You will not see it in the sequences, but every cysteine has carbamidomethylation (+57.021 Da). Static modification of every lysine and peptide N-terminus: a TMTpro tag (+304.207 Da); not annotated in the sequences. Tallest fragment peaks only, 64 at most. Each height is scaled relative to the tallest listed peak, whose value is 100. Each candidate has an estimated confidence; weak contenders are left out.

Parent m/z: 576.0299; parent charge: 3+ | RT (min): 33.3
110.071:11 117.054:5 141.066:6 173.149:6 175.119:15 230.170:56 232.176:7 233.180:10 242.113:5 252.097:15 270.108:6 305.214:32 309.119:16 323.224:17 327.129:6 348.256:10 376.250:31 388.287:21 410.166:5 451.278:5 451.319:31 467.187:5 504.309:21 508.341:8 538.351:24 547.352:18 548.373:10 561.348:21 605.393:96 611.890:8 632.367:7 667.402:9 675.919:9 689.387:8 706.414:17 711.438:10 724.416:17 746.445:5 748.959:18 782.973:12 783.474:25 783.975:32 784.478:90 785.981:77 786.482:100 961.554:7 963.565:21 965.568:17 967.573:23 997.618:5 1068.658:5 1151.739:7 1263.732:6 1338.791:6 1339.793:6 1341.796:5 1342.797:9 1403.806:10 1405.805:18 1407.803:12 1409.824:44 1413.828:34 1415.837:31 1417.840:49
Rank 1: AQAGGKPGK 0.99
Calculated monoisotopic mass: 1725.0719 Da
Backbone bonds with an ion: 8 of 8
From protein: Adipocyte enhancer-binding protein 1 (AEBP1, Q8IUX7)
Location: 69-77
Protein's organism: Homo sapiens
Residues whose order the peaks leave open: none
Fragment annotation:
y1: 451.32
y2: 508.34
y3: 605.39
y6: 1151.74
y7++: 611.89
y8++: 675.92
b1: 376.25
b2: 504.31
b4: 632.37
b5: 689.39
b6++: 561.35
y8-NH3++: 667.40
a1: 348.26
a3: 547.35
cleaved tag: 305.21

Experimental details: Taxon: Homo sapiens. Protein digestion was performed with trypsin. Measured on Orbitrap Exploris 480 (HCD).